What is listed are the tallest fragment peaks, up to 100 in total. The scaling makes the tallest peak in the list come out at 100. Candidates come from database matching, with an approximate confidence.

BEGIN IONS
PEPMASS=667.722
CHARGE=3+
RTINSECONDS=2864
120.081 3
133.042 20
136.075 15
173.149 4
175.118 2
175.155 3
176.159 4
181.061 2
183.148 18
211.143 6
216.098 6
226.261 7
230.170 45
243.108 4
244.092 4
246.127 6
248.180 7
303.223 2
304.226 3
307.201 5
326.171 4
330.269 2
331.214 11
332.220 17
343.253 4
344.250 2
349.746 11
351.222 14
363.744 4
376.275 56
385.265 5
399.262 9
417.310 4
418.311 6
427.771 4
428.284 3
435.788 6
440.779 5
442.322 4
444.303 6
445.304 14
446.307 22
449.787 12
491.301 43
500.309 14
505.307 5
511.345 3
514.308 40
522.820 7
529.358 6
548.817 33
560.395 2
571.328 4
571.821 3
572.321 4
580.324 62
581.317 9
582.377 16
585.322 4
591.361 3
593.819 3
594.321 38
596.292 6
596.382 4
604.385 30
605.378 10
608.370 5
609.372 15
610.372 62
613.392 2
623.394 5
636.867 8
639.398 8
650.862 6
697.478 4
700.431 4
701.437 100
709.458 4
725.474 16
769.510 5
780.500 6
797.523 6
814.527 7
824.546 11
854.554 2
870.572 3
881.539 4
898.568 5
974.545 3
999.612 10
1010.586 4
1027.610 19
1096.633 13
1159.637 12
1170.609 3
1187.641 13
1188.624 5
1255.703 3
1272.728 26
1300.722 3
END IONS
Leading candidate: [TMT6plex]-RLNLATEC[Carbamidomethyl]LPLDK[TMT6plex] [0.99]
Modified residues: a TMT 6/10/11-plex tag on the N-terminus, carbamidomethylation on C8 and a TMT 6/10/11-plex tag on K13; Chemical formula: C82[13C]8H155N21[15N]2O25S; Calculated mass: 2000.1494 Da; Matched intensity: 52%; Bond coverage: 10 of 12; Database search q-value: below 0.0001; Taxon: Homo sapiens; Precursor neutral mass: 2000.144 Da
Marked peaks:
mz,ion
133.042,imm C(cam)
183.148,int LP-CO
211.143,int LP
230.170,intact tag
307.201,b3++
326.171,int PLD
351.222,y4++
363.744,b4++
376.275,y1+
399.262,b5++
440.779,b6-H2O++
449.787,b6++
491.301,y2+
505.307,b7-H2O++
514.308,b7++
585.322,b8-H2O++
593.819,y8-H2O++
594.321,b8++
604.385,y3+
613.392,b3+
650.862,b9++
701.437,y4+
709.458,b4-NH3+
780.500,b5-NH3+
797.523,b5+
814.527,y5+
870.572,a6+
881.539,b6-NH3+
898.568,b6+
974.545,y6+
999.612,a7+
1010.586,b7-NH3+
1027.610,b7+
1159.637,a8+
1170.609,b8-NH3+
1187.641,b8+
1272.728,a9+
1300.722,b9+

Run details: The specimen is from Homo sapiens. Sample conditions: strain: SaOS-2; material: osteosarcoma cells; tmt mix: MST4 overexpression and empty vector control, three replicates each. Proteins were subjected to digestion with trypsin. Data were collected with HCD fragmentation on Orbitrap Fusion.